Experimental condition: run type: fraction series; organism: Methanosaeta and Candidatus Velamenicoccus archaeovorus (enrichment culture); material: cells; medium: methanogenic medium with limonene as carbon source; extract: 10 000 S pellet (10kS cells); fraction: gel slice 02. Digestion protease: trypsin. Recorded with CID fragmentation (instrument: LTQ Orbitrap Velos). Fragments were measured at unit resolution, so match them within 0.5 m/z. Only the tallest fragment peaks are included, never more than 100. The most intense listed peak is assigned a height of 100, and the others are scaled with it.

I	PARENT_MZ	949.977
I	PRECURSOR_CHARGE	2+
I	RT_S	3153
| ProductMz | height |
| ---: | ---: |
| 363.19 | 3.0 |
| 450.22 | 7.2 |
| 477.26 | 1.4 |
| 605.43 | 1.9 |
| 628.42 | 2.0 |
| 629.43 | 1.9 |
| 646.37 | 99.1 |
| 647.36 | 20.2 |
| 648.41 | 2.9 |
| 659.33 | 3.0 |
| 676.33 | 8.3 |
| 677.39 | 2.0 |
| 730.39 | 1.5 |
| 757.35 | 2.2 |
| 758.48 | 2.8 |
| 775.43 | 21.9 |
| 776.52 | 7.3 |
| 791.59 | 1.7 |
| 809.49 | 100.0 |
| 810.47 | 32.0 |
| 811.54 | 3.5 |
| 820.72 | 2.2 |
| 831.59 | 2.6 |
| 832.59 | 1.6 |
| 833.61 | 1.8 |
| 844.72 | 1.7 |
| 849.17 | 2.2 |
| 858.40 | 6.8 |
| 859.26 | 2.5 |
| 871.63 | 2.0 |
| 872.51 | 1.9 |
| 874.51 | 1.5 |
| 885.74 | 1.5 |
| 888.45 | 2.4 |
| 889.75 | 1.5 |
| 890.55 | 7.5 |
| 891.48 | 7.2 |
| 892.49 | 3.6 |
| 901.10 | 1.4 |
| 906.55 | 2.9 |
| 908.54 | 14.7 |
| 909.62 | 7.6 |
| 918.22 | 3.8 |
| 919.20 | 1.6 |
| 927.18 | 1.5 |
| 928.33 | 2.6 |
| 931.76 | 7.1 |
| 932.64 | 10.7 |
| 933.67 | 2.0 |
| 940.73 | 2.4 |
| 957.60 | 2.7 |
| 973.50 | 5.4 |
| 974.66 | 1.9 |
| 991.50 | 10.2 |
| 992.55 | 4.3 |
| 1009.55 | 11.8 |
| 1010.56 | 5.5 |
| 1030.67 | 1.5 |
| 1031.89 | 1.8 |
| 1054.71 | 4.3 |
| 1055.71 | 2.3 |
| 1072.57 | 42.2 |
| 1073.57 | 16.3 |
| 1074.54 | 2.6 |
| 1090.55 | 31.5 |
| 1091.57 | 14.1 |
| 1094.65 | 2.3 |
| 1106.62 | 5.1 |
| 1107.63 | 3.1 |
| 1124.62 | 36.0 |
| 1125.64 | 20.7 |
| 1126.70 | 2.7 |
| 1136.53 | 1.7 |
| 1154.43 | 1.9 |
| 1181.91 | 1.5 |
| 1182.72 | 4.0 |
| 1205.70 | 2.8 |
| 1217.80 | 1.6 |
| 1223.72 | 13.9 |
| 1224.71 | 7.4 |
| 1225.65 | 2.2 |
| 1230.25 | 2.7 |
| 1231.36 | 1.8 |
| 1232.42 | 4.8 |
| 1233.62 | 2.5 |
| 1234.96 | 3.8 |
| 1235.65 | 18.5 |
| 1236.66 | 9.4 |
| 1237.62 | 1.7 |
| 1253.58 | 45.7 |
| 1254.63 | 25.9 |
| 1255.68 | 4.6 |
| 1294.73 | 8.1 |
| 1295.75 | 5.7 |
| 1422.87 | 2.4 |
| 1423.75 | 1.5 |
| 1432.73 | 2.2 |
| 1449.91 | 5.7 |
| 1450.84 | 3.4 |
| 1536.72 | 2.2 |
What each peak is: 363.19 y3 | 450.22 y4 | 628.42 y6-H2O | 646.37 y6 | 647.36 y6 isotope | 659.33 b6-NH3 | 676.33 b6 | 677.39 b6 isotope | 757.35 b7-H2O | 758.48 b7-NH3 | 775.43 b7 | 809.49 y7 | 810.47 y7 isotope | 908.54 y8 | 909.62 y8 isotope | 973.50 b9-H2O | 974.66 b9-H2O isotope | 991.50 b9 | 1009.55 y9 | 1010.56 y9 isotope | 1072.57 b10-H2O | 1090.55 b10 | 1091.57 b10 isotope | 1106.62 y10-H2O | 1124.62 y10 | 1125.64 y10 isotope | 1205.70 y11-H2O | 1223.72 y11 | 1224.71 y11 isotope | 1235.65 b11-H2O | 1236.66 b11-H2O isotope | 1253.58 b11 | 1254.63 b11 isotope | 1294.73 y12 | 1295.75 y12 isotope | 1422.87 y13 | 1423.75 y13 isotope | 1432.73 b13-NH3 | 1449.91 b13 | 1450.84 b13 isotope | 1536.72 b14
Hits:
- ALYEQAVDTVYPVSSTR (high)
PTMs: none | Molecular formula: C84H131N21O29 | Bonds covered: 10 of 16 | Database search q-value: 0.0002